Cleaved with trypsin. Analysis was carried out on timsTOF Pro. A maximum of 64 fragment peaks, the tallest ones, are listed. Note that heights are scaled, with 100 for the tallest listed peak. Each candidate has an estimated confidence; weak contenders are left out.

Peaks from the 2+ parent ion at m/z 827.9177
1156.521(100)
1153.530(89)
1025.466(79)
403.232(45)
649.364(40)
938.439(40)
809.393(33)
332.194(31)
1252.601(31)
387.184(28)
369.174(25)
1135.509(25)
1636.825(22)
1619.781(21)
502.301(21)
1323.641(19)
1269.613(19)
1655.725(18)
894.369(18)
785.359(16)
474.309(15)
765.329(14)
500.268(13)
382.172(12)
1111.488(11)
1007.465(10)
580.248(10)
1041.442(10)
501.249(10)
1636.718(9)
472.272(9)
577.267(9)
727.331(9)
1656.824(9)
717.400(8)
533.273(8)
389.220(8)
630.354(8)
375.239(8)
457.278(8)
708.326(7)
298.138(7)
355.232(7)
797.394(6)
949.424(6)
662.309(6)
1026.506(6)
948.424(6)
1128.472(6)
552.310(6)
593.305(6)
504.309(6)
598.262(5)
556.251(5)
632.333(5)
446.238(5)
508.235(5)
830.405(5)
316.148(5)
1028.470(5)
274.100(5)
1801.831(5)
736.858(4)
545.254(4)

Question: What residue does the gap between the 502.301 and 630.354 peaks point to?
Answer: Observed 128.053, residue mass 128.059, matched to glutamine (Q).

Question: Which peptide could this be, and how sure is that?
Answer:
#1 ALFAVQSEC(cam)PYITR, probability 99%

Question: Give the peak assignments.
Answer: 332.194 -> b3, 375.239 -> a4, 403.232 -> b4, 446.238 -> internal FAVQ, 474.309 -> a5, 502.301 -> b5, 552.310 -> y4, 577.267 -> y9(2+), 630.354 -> b6, 632.333 -> y5-NH3, 649.364 -> y5, 662.309 -> y11(2+), 717.400 -> b7, 727.331 -> y12-NH3(2+), 809.393 -> y6, 938.439 -> y7, 1007.465 -> y8-H2O, 1025.466 -> y8, 1135.509 -> y9-H2O, 1153.530 -> y9, 1252.601 -> y10, 1323.641 -> y11
Likely also present: DLSALPSTYDPSAYR (2+), giving 316.148 -> b3, 387.184 -> b4, 500.268 -> b5, 593.305 -> y5, 708.326 -> y6, 1156.521 -> y10, 1269.613 -> y11